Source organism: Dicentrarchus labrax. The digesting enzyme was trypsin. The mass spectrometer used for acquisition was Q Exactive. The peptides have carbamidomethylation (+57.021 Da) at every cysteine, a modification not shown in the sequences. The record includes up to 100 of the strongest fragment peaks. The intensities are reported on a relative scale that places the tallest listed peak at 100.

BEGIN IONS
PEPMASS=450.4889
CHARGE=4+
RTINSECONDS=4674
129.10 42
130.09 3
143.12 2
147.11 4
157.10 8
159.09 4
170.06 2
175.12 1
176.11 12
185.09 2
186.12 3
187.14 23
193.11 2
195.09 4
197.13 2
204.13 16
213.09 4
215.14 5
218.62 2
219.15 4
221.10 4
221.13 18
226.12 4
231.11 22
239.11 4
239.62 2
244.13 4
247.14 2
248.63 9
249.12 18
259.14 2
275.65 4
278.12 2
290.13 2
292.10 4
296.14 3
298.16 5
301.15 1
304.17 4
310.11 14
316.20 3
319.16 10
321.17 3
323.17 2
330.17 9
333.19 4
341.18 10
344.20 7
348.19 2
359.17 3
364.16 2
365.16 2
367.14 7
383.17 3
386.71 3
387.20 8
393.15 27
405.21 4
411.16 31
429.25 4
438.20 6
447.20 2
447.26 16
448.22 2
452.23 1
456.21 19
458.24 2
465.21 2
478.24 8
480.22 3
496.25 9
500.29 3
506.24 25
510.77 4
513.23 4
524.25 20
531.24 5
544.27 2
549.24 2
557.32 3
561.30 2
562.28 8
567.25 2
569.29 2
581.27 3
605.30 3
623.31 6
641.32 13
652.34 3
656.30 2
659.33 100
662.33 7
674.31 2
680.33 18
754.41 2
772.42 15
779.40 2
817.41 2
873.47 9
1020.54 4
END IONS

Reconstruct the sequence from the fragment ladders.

Converting the precursor at m/z 450.4889 (4+) to neutral mass gives 1797.926 Da.

Series: y; read from: C-terminus; start: water plus a proton (19.018):
y1 147.11: +128.09 = K
y2 204.13: +57.02 = G
y3 319.16: +115.03 = D
y4 447.26: +128.10 = K
y5 562.28: +115.02 = D
y6 659.33: +97.05 = P
y7 772.42: +113.09 = L/I
y8 873.47: +101.05 = T
y9 1020.54: +147.07 = F
Last y -> MH+ (whole peptide): 778.39 = an unread stretch

b ladder, read from the N-terminal end, beginning with a proton (1.007):
b(n) 310.11: +309.10 = an unread stretch
b(n) 411.16: +101.05 = T
b(n) 524.25: +113.09 = L/I
b(n) 623.31: +99.06 = V
b(n) 680.33: +57.02 = G
b(n) 779.40: +99.07 = V

So far the sequence reads [309.10 Da]TLVGVFTLPDKDGK, with masses in place of the unread parts. Each L may be isoleucine.

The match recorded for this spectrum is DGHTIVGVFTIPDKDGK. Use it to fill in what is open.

The gap of 309.10 is DGH, calculated 309.107.
Peptide mass: 1797.926 Da (calculated).

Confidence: high
Peak identities:
y6: 659.33
y1-H2O: 129.10
b4: 411.16
b4-H2O: 393.15
b5-H2O: 506.24
int. TI-CO: 187.14
int. FT-H2O: 231.11
b5: 524.25
int. PDKD: 456.21
b7: 680.33
int. FT-CO: 221.13
int. FT: 249.12
y2: 204.13
y4: 447.26
y7: 772.42
b3: 310.11
y6-H2O: 641.32
y3: 319.16
int. PDK: 341.18
y8: 873.47
y6^2: 330.17
a5: 496.25
y5: 562.28
int. VG: 157.10
b7-H2O: 662.33
b6: 623.31
int. TI: 215.14
int. GVF: 304.17
int. DK: 244.13
int. PDKDG: 513.23
int. HT: 239.11
int. VF-CO: 219.15
int. GVFT: 405.21
y4-H2O: 429.25
b3-H2O: 292.10
int. PD: 213.09
int. HT-H2O: 221.10
y9^2: 510.77
y9: 1020.54
int. GH: 195.09
y1: 147.11
a4: 383.17
y7^2: 386.71
y2-H2O: 186.12
y6-H2O^2: 321.17
b6-H2O: 605.30
a7: 652.34
y1-NH3: 130.09
int. GHT: 296.14
int. GHT-H2O: 278.12
y7-H2O: 754.41
b8: 779.40
int. VF: 247.14
int. PD-CO: 185.09
int. VFT: 348.19
int. TI-H2O: 197.13
y5-H2O: 544.27
y3-H2O: 301.15